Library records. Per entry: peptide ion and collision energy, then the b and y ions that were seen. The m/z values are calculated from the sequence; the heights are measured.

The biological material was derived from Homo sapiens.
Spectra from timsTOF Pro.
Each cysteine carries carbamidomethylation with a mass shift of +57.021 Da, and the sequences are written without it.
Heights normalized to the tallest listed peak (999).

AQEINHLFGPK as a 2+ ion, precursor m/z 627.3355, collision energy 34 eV
  picco 301.187 int. 999 (y3)
  picco 561.340 int. 892 (y5)
  picco 698.398 int. 816 (y6)
  picco 1054.568 int. 801 (y9)
  picco 925.525 int. 739 (y8)
  picco 329.146 int. 724 (b3)
  picco 812.441 int. 618 (y7)
  picco 448.255 int. 602 (y4)
  picco 806.416 int. 602 (b7)
  picco 442.230 int. 557 (b4)
  picco 953.484 int. 496 (b8)
  picco 693.331 int. 420 (b6)
  picco 244.166 int. 297 (y2)

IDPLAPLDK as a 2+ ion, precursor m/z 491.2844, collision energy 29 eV
  picco 472.277 int. 999 (y4)
  picco 656.398 int. 735 (y6)
  picco 543.314 int. 646 (y5)
  picco 753.451 int. 600 (y7)
  picco 326.171 int. 255 (b3)
  picco 607.345 int. 217 (b6)
  picco 262.140 int. 215 (y2)
  picco 375.224 int. 160 (y3)
  picco 868.477 int. 156 (y8)
  picco 510.292 int. 149 (b5)
  picco 439.255 int. 63 (b4)

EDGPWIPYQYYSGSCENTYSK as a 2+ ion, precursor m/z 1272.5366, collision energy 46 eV
  picco 498.256 int. 999 (y4)
  picco 698.314 int. 681 (b6)
  picco 585.230 int. 659 (b5)
  picco 612.299 int. 621 (y5)
  picco 795.367 int. 548 (b7)
  picco 1295.521 int. 481 (y11)
  picco 958.430 int. 392 (b8)
  picco 1499.648 int. 355 (b12)

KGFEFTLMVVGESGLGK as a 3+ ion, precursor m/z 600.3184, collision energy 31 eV
  picco 647.336 int. 999 (y7)
  picco 609.303 int. 796 (b5)
  picco 462.235 int. 560 (b4)
  picco 710.351 int. 526 (b6)
  picco 527.276 int. 502 (b9^2+)
  picco 954.475 int. 454 (b8)
  picco 461.272 int. 439 (y5)
  picco 845.473 int. 420 (y9)
  picco 976.513 int. 410 (y10)
  picco 374.240 int. 396 (y4)
  picco 1053.544 int. 391 (b9)
  picco 823.435 int. 367 (b7)
  picco 807.416 int. 314 (y15^2+)
  picco 590.314 int. 304 (y6)
  picco 746.404 int. 256 (y8)

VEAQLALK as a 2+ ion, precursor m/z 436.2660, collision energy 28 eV
  picco 331.234 int. 999 (y3)
  picco 643.414 int. 953 (y6)
  picco 260.197 int. 880 (y2)
  picco 725.419 int. 564 (b7)
  picco 300.155 int. 518 (b3)
  picco 612.335 int. 445 (b6)
  picco 428.214 int. 348 (b4)
  picco 572.377 int. 247 (y5)

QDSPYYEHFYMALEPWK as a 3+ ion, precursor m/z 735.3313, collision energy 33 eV
  picco 980.951 int. 999 (y15^2+)
  picco 244.093 int. 601 (b2)
  picco 430.245 int. 559 (y3)
  picco 559.287 int. 522 (y4)
  picco 661.324 int. 495 (y10^2+)
  picco 333.192 int. 472 (y2)
  picco 1038.464 int. 467 (y16^2+)
  picco 743.409 int. 402 (y6)
  picco 437.728 int. 398 (y7^2+)
  picco 731.293 int. 379 (b11^2+)
  picco 807.376 int. 351 (y12^2+)
  picco 937.435 int. 351 (y14^2+)
  picco 1321.640 int. 342 (y10)
  picco 672.372 int. 338 (y5)
  picco 1037.512 int. 324 (y8)
  picco 725.845 int. 301 (y11^2+)
  picco 754.304 int. 291 (b6)
  picco 874.449 int. 236 (y7)
  picco 888.908 int. 217 (y13^2+)
  picco 519.260 int. 180 (y8^2+)
  picco 1184.581 int. 134 (y9)

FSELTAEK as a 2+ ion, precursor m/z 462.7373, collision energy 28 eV
  picco 777.399 int. 999 (y7)
  picco 448.240 int. 344 (y4)
  picco 561.324 int. 319 (y5)
  picco 649.319 int. 317 (b6)
  picco 347.193 int. 203 (y3)
  picco 690.367 int. 156 (y6)

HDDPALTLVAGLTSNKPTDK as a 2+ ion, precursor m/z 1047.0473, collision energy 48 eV
  picco 368.120 int. 999 (b3)
  picco 588.335 int. 820 (y5)
  picco 750.342 int. 585 (b7)
  picco 649.294 int. 578 (b6)
  picco 863.426 int. 485 (b8)
  picco 460.240 int. 478 (y4)
  picco 890.458 int. 442 (y8)
  picco 1033.531 int. 335 (b10)
  picco 962.494 int. 321 (b9)